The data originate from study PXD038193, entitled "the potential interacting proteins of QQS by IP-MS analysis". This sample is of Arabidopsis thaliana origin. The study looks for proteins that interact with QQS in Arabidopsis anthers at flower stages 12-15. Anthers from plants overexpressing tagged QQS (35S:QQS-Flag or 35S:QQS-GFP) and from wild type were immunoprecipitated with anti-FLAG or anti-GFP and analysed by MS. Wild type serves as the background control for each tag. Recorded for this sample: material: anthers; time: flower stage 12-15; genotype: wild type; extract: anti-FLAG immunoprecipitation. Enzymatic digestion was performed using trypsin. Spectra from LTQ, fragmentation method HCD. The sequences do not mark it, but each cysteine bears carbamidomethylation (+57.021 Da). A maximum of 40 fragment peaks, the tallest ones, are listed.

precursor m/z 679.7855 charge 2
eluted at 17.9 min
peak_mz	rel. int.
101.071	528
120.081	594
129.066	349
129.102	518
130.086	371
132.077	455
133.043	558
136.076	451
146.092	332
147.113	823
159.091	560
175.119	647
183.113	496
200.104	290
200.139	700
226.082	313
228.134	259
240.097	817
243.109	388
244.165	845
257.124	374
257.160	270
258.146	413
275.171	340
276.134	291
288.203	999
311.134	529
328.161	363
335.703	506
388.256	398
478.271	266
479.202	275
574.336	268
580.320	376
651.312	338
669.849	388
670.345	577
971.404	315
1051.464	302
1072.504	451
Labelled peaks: 101.07 a1, 129.10 y1-H2O, 130.09 y1-NH3, 133.04 immonium C(cam), 136.08 immonium Y, 147.11 y1, 159.09 immonium W, 200.14 a2, 228.13 b2, 971.40 y7
Best match: QVCSCYNNWK - 90%
Modifications: only the fixed ones | Monoisotopic mass: 1357.5543 Da | Precursor mass error: +1.5 ppm | Intensity explained: 28% | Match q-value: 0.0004 | Measured neutral mass: 1357.556 Da